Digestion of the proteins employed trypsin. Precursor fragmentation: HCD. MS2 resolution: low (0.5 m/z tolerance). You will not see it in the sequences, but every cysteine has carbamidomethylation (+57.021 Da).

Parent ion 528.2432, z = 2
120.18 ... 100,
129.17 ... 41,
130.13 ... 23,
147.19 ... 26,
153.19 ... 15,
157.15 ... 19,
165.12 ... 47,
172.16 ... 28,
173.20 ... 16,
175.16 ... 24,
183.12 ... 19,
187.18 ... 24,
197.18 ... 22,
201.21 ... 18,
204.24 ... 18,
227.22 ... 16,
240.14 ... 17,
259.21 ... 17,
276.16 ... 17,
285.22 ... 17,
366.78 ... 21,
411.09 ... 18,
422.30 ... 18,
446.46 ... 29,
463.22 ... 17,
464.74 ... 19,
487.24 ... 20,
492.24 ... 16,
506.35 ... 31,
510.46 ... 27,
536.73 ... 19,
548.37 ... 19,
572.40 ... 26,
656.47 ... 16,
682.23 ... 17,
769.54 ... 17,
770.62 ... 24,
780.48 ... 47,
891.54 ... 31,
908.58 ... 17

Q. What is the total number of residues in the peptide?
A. Length: 8 residues.

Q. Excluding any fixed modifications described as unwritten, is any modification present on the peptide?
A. No modification to report.

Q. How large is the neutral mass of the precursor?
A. With 1.00728 as the proton mass, (m/z − 1.00728) × 2 = 1054.472 Da.

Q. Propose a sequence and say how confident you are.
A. FQDENFQK, confident, 98%

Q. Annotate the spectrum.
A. y1-H2O = 129.17; y1 = 147.19; b2-NH3 = 259.21; b2 = 276.16; y3 = 422.30; y6 = 780.48; b7-H2O or y7-NH3 = 891.54; y7 = 908.58

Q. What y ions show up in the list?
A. y1, y3, y6 and y7.

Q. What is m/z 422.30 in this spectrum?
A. m/z 422.30 is y3: the last 3 residues (FQK), charge 1+.

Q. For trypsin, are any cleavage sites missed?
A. Missed sites: 0.

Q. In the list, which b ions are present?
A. b2.